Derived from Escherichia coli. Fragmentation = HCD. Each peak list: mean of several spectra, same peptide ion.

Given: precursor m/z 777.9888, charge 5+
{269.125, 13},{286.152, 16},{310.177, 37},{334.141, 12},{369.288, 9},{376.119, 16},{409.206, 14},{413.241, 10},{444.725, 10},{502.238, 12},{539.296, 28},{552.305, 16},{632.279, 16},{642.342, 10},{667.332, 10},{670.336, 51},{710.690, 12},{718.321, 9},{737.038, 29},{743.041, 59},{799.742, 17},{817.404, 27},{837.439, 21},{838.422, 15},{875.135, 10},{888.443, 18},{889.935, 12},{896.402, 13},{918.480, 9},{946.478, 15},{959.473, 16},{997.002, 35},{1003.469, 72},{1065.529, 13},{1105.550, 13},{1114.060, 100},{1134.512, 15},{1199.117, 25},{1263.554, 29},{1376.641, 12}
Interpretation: ERPGVMFADMELIGIPHTIVLGDRNLDNDDIEYK, almost certain, 99%
Elemental formula: C170H269N45O55S2
Fragment assignments:
m/z 269.13: b2-NH3
m/z 286.15: b2
m/z 310.18: y2
m/z 334.14: int FAD
m/z 376.12: int DME
m/z 409.21: b7^2
m/z 413.24: int ELIG
m/z 444.73: b8^2
m/z 502.24: b9^2
m/z 539.30: b5
m/z 552.31: y4
m/z 632.28: b11^2
m/z 642.34: a6
m/z 667.33: y5
m/z 670.34: b6
m/z 710.69: y18^3
m/z 743.04: y19^3
m/z 799.74: y21^3
m/z 817.40: b7
m/z 837.44: y22^3
m/z 875.14: y23^3
m/z 888.44: b8
m/z 889.94: y15^2
m/z 896.40: y7
m/z 946.48: y16^2
m/z 997.00: y17^2
m/z 1003.47: b9
m/z 1065.53: y18^2
m/z 1105.55: y19-NH3^2
m/z 1114.06: y19^2
m/z 1134.51: b10
m/z 1199.12: y21^2
m/z 1263.55: b11
m/z 1376.64: b12